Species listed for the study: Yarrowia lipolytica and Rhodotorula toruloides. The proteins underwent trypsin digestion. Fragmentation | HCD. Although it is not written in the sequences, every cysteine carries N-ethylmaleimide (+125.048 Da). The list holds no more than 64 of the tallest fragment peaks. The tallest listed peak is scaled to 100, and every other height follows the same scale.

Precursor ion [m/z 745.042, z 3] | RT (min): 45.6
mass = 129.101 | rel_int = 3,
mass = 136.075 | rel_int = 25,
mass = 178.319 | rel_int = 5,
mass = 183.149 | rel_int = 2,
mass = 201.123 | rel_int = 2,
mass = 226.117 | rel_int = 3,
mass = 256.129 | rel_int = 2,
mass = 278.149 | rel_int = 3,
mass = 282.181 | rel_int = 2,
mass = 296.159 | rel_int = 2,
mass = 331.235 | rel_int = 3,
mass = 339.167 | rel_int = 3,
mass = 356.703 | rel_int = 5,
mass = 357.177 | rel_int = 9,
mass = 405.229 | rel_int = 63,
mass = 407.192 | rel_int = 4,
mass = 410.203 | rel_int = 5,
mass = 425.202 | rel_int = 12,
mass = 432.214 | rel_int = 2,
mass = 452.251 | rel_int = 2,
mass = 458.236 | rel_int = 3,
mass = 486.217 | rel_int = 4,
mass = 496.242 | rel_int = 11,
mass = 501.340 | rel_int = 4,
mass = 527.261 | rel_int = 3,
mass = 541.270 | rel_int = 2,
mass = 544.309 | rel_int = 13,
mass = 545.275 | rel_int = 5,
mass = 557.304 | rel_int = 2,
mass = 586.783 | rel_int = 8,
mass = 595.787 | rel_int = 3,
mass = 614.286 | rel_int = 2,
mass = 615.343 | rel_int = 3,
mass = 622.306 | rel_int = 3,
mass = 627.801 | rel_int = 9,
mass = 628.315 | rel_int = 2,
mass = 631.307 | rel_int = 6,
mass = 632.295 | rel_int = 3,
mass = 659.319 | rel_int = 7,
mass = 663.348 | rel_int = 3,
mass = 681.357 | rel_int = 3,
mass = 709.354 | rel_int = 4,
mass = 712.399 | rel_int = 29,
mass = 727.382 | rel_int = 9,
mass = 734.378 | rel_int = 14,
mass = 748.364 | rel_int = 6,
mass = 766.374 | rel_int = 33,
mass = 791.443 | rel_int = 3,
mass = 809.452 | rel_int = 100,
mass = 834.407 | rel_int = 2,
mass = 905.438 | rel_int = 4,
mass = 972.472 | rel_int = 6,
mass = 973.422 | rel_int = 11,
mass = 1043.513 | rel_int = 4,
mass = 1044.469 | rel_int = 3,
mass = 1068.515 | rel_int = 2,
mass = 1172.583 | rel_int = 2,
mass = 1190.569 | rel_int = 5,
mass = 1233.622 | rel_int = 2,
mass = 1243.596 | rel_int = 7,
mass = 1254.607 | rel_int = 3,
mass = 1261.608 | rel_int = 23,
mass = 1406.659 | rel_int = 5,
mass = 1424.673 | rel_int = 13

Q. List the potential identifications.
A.
* SPATPSPQPPTEAYPPAPAGTAK (prob. 99%)

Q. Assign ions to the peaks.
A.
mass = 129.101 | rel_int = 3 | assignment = y_1-H2O+,
mass = 136.075 | rel_int = 25 | assignment = imm Y,
mass = 178.319 | rel_int = 5 | assignment = ?,
mass = 183.149 | rel_int = 2 | assignment = ?,
mass = 201.123 | rel_int = 2 | assignment = y_2-NH3+,
mass = 226.117 | rel_int = 3 | assignment = int. PQ,
mass = 256.129 | rel_int = 2 | assignment = b_3+,
mass = 278.149 | rel_int = 3 | assignment = int. PPT-H2O,
mass = 282.181 | rel_int = 2 | assignment = ?,
mass = 296.159 | rel_int = 2 | assignment = int. PPT,
mass = 331.235 | rel_int = 3 | assignment = ?,
mass = 339.167 | rel_int = 3 | assignment = b_4-H2O+,
mass = 356.703 | rel_int = 5 | assignment = y_8++,
mass = 357.177 | rel_int = 9 | assignment = b_4+,
mass = 405.229 | rel_int = 63 | assignment = y_9++,
mass = 407.192 | rel_int = 4 | assignment = ?,
mass = 410.203 | rel_int = 5 | assignment = int. PSPQ,
mass = 425.202 | rel_int = 12 | assignment = int. PPTE,
mass = 432.214 | rel_int = 2 | assignment = ?,
mass = 452.251 | rel_int = 2 | assignment = ?,
mass = 458.236 | rel_int = 3 | assignment = ?,
mass = 486.217 | rel_int = 4 | assignment = ?,
mass = 496.242 | rel_int = 11 | assignment = int. PPTEA,
mass = 501.340 | rel_int = 4 | assignment = ?,
mass = 527.261 | rel_int = 3 | assignment = ?,
mass = 541.270 | rel_int = 2 | assignment = ?,
mass = 544.309 | rel_int = 13 | assignment = y_6+,
mass = 545.275 | rel_int = 5 | assignment = ?,
mass = 557.304 | rel_int = 2 | assignment = ?,
mass = 586.783 | rel_int = 8 | assignment = ?,
mass = 595.787 | rel_int = 3 | assignment = ?,
mass = 614.286 | rel_int = 2 | assignment = ?,
mass = 615.343 | rel_int = 3 | assignment = y_7+,
mass = 622.306 | rel_int = 3 | assignment = ?,
mass = 627.801 | rel_int = 9 | assignment = ?,
mass = 628.315 | rel_int = 2 | assignment = y_13-H2O++,
mass = 631.307 | rel_int = 6 | assignment = ?,
mass = 632.295 | rel_int = 3 | assignment = ?,
mass = 659.319 | rel_int = 7 | assignment = ?,
mass = 663.348 | rel_int = 3 | assignment = ?,
mass = 681.357 | rel_int = 3 | assignment = ?,
mass = 709.354 | rel_int = 4 | assignment = ?,
mass = 712.399 | rel_int = 29 | assignment = y_8+,
mass = 727.382 | rel_int = 9 | assignment = ?,
mass = 734.378 | rel_int = 14 | assignment = y_15++,
mass = 748.364 | rel_int = 6 | assignment = b_8-H2O+,
mass = 766.374 | rel_int = 33 | assignment = b_8+,
mass = 791.443 | rel_int = 3 | assignment = y_9-H2O+,
mass = 809.452 | rel_int = 100 | assignment = y_9+,
mass = 834.407 | rel_int = 2 | assignment = ?,
mass = 905.438 | rel_int = 4 | assignment = ?,
mass = 972.472 | rel_int = 6 | assignment = ?,
mass = 973.422 | rel_int = 11 | assignment = ?,
mass = 1043.513 | rel_int = 4 | assignment = b_11-H2O+,
mass = 1044.469 | rel_int = 3 | assignment = ?,
mass = 1068.515 | rel_int = 2 | assignment = ?,
mass = 1172.583 | rel_int = 2 | assignment = ?,
mass = 1190.569 | rel_int = 5 | assignment = b_12+,
mass = 1233.622 | rel_int = 2 | assignment = ?,
mass = 1243.596 | rel_int = 7 | assignment = b_13-H2O+,
mass = 1254.607 | rel_int = 3 | assignment = ?,
mass = 1261.608 | rel_int = 23 | assignment = b_13+,
mass = 1406.659 | rel_int = 5 | assignment = b_14-H2O+,
mass = 1424.673 | rel_int = 13 | assignment = b_14+

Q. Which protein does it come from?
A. BY PROTMAP: gi|472588017|gb|EMS25513.1| PH domain containing protein [Rhodosporidium toruloides NP11] gi|647401479|emb|CDR47744.1| RHTO0S15e01442g1_1 [Rhodosporidium toruloides] (FGENESH: predicted gene_7.474, A0A0K3CH19, Rhodotorula toruloides), residues 26 to 48.